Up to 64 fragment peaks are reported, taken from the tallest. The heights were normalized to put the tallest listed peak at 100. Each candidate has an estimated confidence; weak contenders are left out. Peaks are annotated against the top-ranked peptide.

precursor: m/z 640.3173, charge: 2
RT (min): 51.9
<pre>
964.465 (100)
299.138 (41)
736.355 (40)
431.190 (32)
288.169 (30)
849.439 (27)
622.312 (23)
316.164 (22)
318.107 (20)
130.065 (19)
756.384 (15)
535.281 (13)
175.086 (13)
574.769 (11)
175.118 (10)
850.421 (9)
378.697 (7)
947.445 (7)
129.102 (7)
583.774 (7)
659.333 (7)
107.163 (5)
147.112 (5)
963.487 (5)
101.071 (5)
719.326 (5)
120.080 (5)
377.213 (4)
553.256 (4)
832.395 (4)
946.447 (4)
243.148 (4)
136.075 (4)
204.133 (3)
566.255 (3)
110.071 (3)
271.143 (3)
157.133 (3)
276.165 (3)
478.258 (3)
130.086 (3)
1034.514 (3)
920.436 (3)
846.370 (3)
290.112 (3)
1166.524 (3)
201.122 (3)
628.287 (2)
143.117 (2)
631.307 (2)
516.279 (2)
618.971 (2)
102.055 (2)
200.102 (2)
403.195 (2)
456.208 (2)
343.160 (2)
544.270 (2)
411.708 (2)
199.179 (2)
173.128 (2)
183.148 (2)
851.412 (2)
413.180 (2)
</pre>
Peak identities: 175.118 (y1 +R), 276.165 (y2 +T), 377.213 (y3 +T), 478.258 (y4 +T), 535.281 (y5 +G), 622.312 (y6 +S), 736.355 (y7 +N), 849.439 (y8 +L), 964.465 (y9 +D), 583.774 (y10 2+ +W[+15.9949]), 316.164 (b2 +LW[+15.9949]), 431.190 (b3 +D), 544.270 (b4 +L), 719.326 (y7-NH3), 946.447 (y9-H2O), 947.445 (y9-NH3), 574.769 (y10-H2O 2+), 413.180 (b3-H2O), 288.169 (a2), 403.195 (a3), 516.279 (a4), 631.307 (p-H2O 2+), 290.112 (internal W[+15.9949]D-CO), 318.107 (internal W[+15.9949]D), 343.160 (internal DLN)
Potential peptides:
  LW[+15.9949]DLNSGTTTR [0.90]
Elemental formula: C54H86N16O20
Precursor error: -0.3 ppm
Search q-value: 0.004
From protein: Uncharacterized protein (AXG93_3096s1080, A0A176W725)
Stretches of unproven order: none

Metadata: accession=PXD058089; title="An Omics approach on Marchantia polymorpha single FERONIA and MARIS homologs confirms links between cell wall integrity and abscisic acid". The sample was sourced from Marchantia polymorpha. Sample details: run type: fraction series; material: thallus with rhizoids; pooled conditions: Tak-1, Tak-2, Mpfer-1, Mpmri-1; extract: strong cation exchange fractionation; fraction: SCX fraction 7. enzyme=trypsin. Which instrument and fragmentation? Q Exactive Plus and HCD.